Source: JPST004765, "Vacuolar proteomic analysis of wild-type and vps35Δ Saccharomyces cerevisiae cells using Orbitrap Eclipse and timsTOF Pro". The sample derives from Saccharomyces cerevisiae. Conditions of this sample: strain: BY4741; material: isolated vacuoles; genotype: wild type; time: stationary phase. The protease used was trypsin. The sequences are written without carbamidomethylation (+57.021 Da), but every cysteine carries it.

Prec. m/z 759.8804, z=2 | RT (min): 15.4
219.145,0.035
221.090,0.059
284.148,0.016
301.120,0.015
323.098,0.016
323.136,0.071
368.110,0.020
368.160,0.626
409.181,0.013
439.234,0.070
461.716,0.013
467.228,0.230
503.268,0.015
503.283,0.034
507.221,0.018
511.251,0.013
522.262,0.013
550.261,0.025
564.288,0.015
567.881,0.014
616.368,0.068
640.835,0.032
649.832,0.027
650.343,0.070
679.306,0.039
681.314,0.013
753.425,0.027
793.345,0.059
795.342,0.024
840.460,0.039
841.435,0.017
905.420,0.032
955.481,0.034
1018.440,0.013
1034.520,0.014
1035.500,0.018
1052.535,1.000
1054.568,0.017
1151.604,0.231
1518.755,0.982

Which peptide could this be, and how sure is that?
GYFVPDSHIENLK
P(correct): 99%
Could also be: none close

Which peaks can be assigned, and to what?
mz,ion
221.090,b2
368.160,b3
439.234,a4
467.228,b4
503.283,y4
550.261,PDSHI internal
564.288,b5
616.368,y5
640.835,y11-H2O²⁺
649.832,y11²⁺
679.306,b6
753.425,y6
840.460,y7
955.481,y8
1034.520,y9-H2O
1035.500,y9-NH3
1052.535,y9
1151.604,y10
1518.755,parent